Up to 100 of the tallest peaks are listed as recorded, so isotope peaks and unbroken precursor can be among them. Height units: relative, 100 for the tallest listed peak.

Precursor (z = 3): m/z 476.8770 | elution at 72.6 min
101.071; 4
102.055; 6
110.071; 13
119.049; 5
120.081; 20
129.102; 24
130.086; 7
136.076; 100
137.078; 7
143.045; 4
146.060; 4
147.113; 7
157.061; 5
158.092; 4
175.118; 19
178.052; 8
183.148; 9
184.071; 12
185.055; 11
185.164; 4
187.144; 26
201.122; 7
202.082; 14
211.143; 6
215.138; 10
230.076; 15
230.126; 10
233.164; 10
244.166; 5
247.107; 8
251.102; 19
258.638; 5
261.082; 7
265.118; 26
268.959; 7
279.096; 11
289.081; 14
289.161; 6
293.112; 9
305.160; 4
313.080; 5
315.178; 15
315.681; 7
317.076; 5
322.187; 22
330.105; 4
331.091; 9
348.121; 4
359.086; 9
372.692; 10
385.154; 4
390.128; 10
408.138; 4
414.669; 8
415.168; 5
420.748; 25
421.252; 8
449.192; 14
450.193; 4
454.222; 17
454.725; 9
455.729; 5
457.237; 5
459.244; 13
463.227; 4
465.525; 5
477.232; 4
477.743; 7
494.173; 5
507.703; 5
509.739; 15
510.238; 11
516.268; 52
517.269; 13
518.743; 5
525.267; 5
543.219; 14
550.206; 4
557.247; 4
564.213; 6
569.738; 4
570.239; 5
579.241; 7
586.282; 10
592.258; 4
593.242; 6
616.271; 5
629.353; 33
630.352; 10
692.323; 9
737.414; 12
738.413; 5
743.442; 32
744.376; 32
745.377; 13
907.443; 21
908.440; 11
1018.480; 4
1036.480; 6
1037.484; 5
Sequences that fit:
  NDYEYDLGHFR, probability 99%
Chemical formula: C64H85N17O21 | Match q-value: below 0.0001 | Organism: Bacillus atrophaeus | Residues the ladder does not order: N1-D2
Fragment ions: 136.08 immonium Y; 516.27 y4; 629.35 y5; 744.38 y6; 265.12 int(YE-28); 322.19 y2; 907.44 y7; 120.08 immonium F; 175.12 y1; 251.10 int(DY-28); 454.22 y7^2; 230.08 b2; 315.18 y5^2; 509.74 y8-18^2; 202.08 a2; 459.24 y3; 517.27 y4 M+1; 110.07 immonium H; 745.38 y6 M+1; 510.24 y8-18^2 M+1; 279.10 int(DY); 908.44 y7 M+1; 230.13 y3^2; 372.69 y6^2; 390.13 int(DYE-18); 630.35 y5 M+1; 293.11 int(YE); 454.73 y7^2 M+1; 315.68 y5^2 M+1; 137.08 immonium Y M+1; 1036.48 y8; 102.06 immonium E; 518.74 y8^2; 1037.48 y8 M+1; 258.64 y4^2; 408.14 int(DYE); 158.09 y1-17; 1018.48 y8-18; 305.16 y2-17

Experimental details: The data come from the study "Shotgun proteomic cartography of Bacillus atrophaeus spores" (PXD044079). Derived from Bacillus atrophaeus ATCC 9372. The sample: strain: ATCC 9372; material: spores; extract: SDS-PAGE single band, trypsin digest. Digestion protease: trypsin. Instrument used: Q Exactive HF.